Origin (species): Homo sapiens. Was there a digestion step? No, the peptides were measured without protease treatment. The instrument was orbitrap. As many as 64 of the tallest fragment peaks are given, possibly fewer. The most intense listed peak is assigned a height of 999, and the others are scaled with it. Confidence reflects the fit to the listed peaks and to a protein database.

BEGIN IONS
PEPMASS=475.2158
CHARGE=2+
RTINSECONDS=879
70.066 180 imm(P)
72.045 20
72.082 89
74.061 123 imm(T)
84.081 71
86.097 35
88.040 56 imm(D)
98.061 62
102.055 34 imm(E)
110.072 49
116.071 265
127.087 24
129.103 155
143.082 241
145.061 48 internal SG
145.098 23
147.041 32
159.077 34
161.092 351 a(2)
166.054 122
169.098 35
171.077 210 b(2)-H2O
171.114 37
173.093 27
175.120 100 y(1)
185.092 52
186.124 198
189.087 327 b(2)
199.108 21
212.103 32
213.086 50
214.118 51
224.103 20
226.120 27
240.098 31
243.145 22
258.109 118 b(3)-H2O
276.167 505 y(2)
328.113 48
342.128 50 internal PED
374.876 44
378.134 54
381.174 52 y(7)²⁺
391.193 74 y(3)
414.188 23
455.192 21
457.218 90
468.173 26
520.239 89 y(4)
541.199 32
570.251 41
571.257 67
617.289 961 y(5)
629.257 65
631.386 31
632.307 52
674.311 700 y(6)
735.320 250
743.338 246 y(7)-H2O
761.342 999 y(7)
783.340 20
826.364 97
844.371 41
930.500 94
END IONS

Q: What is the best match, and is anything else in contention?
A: STSGPEDTR (99%)

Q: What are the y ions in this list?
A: y1, y2, y3, y4, y5, y6 and y7.

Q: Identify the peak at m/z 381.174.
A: The ion y(7)²⁺ gives the peak at m/z 381.174; it corresponds to the last 7 residues (SGPEDTR), charge 2+.